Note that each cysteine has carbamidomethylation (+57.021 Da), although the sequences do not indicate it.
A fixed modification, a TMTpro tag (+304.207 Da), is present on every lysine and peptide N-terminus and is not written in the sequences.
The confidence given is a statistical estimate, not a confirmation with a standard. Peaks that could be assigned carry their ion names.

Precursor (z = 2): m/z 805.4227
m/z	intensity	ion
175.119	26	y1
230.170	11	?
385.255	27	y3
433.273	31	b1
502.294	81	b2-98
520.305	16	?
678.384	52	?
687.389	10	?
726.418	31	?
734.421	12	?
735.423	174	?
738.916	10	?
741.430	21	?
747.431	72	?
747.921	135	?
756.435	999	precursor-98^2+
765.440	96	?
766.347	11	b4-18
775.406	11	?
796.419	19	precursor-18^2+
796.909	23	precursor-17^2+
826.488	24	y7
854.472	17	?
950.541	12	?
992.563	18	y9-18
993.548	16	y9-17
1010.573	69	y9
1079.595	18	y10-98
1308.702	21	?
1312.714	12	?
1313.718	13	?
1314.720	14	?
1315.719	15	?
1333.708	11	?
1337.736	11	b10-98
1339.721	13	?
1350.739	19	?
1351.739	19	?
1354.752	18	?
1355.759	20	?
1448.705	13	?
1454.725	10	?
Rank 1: QS(+79.97)PSPSTRPIR - fairly high
Precursor error: -0.1 ppm | Explained intensity: 61% | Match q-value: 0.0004 | Protein's organism: Homo sapiens | Residues whose order the peaks leave open: P3-S4, P5-R8, P9-I10

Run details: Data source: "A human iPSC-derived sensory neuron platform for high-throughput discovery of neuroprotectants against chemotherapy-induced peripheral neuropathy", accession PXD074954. In terms of species, the sample is from Homo sapiens. Digestion enzyme: trypsin. Fragmentation was carried out by HCD, with Orbitrap Ascend as the instrument.